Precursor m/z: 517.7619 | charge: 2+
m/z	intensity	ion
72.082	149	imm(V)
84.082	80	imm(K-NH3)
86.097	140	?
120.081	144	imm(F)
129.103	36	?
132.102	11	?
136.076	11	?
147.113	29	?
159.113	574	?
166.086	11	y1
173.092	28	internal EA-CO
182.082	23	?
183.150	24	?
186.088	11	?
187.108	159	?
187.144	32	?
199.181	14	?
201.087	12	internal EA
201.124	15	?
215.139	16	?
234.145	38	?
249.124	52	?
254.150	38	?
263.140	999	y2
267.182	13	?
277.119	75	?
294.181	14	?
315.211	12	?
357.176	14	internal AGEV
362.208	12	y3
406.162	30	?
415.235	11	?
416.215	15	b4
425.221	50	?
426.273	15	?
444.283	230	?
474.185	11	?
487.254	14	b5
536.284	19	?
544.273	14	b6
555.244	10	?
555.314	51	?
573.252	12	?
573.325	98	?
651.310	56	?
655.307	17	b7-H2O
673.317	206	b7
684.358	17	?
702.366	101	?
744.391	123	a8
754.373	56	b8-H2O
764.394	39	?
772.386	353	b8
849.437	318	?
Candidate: KASEAGEVPF
Estimated probability: 99%
Next best: none found
Molecular formula: C46H71N11O16; Matched intensity: 48%; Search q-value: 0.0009; From protein: COP9 signalosome complex subunit 6 (COPS6, Q7L5N1); Residues: 243-252; Species: Homo sapiens; Precursor neutral mass: 1033.509 Da

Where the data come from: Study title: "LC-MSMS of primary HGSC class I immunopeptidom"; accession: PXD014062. Sample origin: Homo sapiens. Sample conditions: material: ovarian tumor tissue; clinical group: high-grade serous ovarian carcinoma; extract: MHC class I immunoprecipitated peptides (W6/32). No protease step here; the peptides were measured undigested. The peptides were measured on Q Exactive HF.